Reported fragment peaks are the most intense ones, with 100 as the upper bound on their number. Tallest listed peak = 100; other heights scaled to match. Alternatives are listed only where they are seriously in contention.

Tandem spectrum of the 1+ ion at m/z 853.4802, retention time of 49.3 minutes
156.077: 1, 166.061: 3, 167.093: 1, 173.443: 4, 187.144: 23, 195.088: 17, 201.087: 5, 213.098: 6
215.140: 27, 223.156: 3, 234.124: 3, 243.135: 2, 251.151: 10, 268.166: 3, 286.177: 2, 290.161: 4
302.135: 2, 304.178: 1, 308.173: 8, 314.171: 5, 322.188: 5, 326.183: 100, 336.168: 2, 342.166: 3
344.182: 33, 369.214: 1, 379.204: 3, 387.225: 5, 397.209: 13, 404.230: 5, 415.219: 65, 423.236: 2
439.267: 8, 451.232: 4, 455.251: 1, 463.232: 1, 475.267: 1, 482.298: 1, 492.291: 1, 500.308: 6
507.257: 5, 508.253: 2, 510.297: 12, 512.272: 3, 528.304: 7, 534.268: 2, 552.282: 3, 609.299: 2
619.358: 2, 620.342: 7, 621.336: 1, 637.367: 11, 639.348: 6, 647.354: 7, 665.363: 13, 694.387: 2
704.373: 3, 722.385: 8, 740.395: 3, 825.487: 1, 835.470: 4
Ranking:
1. TIEAIHGL	confident, 98%
PTMs: none
Molecular formula: C38H64N10O12
Mass error: +2.8 ppm
Protein match: COP9 signalosome complex subunit 5 (COPS5, Q92905)
Location: 311-318
Organism: Homo sapiens
Peak labels: [(326.183, "y3"), (415.219, "b4"), (344.182, "b3"), (215.140, "b2"), (187.144, "a2"), (195.088, "int. HG"), (665.363, "b6"), (397.209, "b4-H2O"), (637.367, "a6"), (251.151, "int. IH"), (722.385, "b7"), (439.267, "y4"), (308.173, "y3-H2O"), (647.354, "b6-H2O"), (528.304, "b5"), (639.348, "y6"), (500.308, "a5"), (322.188, "int. AIH"), (201.087, "int. EA"), (314.171, "int. IEA"), (387.225, "a4"), (835.470, "precursor-H2O"), (451.232, "int. EAIH"), (704.373, "b7-H2O"), (223.156, "int. IH-CO"), (694.387, "a7"), (243.135, "int. IE"), (167.093, "int. HG-CO"), (621.336, "y6-H2O")]

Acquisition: The sample analysed here came from Homo sapiens. Note that the peptides were measured with no protease digestion. Run on Orbitrap Fusion.